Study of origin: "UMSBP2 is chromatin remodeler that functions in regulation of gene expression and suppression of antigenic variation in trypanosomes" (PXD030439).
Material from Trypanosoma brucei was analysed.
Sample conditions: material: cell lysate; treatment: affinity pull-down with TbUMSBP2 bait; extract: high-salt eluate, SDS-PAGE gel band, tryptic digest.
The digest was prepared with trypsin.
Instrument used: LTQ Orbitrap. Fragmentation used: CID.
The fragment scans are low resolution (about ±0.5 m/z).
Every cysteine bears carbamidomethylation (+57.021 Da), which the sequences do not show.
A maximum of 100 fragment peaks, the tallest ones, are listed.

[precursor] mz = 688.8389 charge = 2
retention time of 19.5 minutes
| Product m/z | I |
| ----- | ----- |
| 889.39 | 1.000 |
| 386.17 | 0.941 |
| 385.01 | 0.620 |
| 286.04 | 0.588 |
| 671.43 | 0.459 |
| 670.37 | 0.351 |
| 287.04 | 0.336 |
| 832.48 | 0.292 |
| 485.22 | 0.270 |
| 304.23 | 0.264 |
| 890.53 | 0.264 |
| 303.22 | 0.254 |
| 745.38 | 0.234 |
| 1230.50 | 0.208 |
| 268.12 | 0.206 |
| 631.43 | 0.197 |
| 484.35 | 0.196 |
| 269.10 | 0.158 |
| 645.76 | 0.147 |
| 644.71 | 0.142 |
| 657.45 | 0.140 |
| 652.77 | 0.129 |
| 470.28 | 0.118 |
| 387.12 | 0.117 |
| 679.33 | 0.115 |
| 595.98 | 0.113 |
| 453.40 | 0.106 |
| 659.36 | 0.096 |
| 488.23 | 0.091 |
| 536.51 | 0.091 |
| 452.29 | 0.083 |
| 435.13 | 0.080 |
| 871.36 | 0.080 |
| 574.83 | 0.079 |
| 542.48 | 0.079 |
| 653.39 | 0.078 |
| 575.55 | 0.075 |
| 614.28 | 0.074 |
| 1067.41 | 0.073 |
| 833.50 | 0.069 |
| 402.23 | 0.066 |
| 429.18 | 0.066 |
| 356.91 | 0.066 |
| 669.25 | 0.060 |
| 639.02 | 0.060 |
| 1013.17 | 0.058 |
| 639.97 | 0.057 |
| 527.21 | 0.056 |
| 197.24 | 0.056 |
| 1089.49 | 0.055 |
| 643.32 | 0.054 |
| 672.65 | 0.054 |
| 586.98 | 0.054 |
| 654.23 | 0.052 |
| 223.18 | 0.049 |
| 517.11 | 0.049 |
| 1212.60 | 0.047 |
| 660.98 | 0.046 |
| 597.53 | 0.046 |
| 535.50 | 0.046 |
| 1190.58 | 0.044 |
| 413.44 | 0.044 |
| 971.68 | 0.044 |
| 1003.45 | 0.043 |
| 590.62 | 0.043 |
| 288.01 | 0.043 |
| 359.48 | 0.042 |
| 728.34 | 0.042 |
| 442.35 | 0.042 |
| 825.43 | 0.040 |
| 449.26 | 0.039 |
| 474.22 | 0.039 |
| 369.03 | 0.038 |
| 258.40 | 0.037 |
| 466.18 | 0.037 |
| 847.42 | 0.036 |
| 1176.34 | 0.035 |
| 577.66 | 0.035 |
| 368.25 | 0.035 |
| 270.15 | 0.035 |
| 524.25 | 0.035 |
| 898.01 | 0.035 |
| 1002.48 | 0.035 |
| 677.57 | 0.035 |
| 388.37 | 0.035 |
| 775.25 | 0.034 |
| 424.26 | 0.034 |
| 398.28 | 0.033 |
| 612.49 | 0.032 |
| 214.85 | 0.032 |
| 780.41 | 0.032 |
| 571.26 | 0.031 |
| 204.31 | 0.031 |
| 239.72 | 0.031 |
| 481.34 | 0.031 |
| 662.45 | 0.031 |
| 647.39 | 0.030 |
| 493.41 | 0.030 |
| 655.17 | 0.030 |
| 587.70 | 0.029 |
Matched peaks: y5 at 631.43, y7 at 745.38, y8 at 832.48, y9 at 889.39, y10 at 1002.48, y11 at 1089.49, y12 at 1190.58, y12²⁺ at 595.98, b5 at 488.23, b13 at 1230.50, y6-H2O at 670.37, y9-H2O at 871.36, y11-H2O²⁺ at 536.51, b5-H2O at 470.28, b6-H2O at 527.21, b13-H2O at 1212.60, b8-H2O or y6-NH3 at 671.43, y8 isotope at 833.50, y9 isotope at 890.53
Ranked matches: {"GETSIGSGGNELQK": "very strong"}
Modifications: none
Error: +3.9 ppm
Explained intensity: 33%
Bonds covered: 8 of 13
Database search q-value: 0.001
Protein: RNA editing 3' exouridylylase MP99 (Tb10.70.3850, Q38BP2)
Residues: 254-267
Organism: Trypanosoma brucei
Order taken from the database: G1-E2, N10-Q13